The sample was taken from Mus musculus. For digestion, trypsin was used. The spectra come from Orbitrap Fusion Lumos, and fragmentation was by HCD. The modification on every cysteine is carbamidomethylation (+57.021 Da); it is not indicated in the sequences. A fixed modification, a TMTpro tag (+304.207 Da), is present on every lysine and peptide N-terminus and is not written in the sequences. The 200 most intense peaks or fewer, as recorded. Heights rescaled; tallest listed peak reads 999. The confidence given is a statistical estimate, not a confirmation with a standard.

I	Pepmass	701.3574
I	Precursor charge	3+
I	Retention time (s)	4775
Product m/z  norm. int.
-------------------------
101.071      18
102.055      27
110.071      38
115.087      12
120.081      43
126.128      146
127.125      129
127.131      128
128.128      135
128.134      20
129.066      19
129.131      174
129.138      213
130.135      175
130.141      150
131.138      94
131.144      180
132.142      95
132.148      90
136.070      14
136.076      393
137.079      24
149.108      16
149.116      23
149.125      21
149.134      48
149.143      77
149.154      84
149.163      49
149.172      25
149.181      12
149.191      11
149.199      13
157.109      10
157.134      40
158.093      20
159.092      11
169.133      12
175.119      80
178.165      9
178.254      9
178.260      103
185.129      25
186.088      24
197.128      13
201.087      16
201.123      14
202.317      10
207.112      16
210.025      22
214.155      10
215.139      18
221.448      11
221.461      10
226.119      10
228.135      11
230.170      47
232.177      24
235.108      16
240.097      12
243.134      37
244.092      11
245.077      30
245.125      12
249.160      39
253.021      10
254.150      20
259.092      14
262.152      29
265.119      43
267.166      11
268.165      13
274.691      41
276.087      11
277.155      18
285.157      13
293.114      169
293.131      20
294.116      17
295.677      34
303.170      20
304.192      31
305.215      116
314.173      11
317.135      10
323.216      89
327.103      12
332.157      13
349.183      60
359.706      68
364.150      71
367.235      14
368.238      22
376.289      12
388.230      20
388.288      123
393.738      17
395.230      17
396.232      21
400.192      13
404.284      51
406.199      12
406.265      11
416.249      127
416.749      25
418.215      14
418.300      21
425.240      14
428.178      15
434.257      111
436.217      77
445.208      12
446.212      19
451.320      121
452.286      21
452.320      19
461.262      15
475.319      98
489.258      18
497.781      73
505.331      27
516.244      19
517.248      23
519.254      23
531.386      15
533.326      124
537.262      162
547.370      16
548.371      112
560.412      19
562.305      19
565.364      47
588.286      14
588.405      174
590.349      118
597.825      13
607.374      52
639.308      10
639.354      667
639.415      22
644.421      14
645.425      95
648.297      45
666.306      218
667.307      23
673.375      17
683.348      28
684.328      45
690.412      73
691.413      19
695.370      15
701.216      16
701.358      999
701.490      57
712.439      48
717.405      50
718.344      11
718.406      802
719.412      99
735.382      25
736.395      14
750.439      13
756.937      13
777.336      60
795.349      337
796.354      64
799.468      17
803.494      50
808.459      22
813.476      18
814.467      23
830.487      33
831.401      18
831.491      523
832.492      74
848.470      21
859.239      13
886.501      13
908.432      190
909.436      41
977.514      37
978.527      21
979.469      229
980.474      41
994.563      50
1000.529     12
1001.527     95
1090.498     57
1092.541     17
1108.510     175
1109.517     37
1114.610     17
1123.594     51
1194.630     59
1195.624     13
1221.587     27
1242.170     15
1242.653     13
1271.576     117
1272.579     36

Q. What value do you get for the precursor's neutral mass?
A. 2101.050 Da, obtained as 3 × (m/z − 1.00728).

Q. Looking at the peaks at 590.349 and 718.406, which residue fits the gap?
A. The residue mass of glutamine (Q) is 128.059, which matches the gap of 128.057.

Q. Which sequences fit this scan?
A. EVGQIYEALEETSSSR - near certain

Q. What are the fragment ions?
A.
175.119	y1 +R
262.152	y2 +S
349.183	y3 +S
436.217	y4 +S
537.262	y5 +T
666.306	y6 +E
795.349	y7 +E
908.432	y8 +L
979.469	y9 +A
1108.510	y10 +E
1271.576	y11 +Y
434.257	b1 +E
533.326	b2 +V
590.349	b3 +G
718.406	b4 +Q
831.491	b5 +I
1123.594	b7 +YE
1194.630	b8 +A
157.109	y1-H2O
158.093	y1-NH3
245.125	y2-NH3
332.157	y3-NH3
519.254	y5-H2O
648.297	y6-H2O
777.336	y7-H2O
1090.498	y10-H2O
813.476	b5-H2O
814.467	b5-NH3
406.265	a1
505.331	a2
690.412	a4
803.494	a5
701.358	precursor 3+
157.134	internal AL-CO
185.129	internal AL
186.088	internal GQ
201.087	internal EA
215.139	internal LE-CO
243.134	internal LE
249.160	internal IY-CO
259.092	internal EE
265.119	internal YE-CO
277.155	internal IY
285.157	internal VGQ
293.114	internal YE
314.173	internal EAL
364.150	internal YEA
406.199	internal IYE
101.071	imm Q
102.055	imm E
136.076	imm Y
305.215	tag ion
126.128	reporter ion
127.125	reporter ion
127.131	reporter ion
128.128	reporter ion
128.134	reporter ion
129.131	reporter ion
129.138	reporter ion
130.135	reporter ion
130.141	reporter ion
131.138	reporter ion
131.144	reporter ion
132.142	reporter ion
132.148	reporter ion
137.079	imm Y iso1
294.116	internal YE iso1
667.307	y6 iso1
691.413	a4 iso1
719.412	b4 iso1
796.354	y7 iso1
832.492	b5 iso1
909.436	y8 iso1
980.474	y9 iso1
1109.517	y10 iso1
1195.624	b8 iso1
1272.579	y11 iso1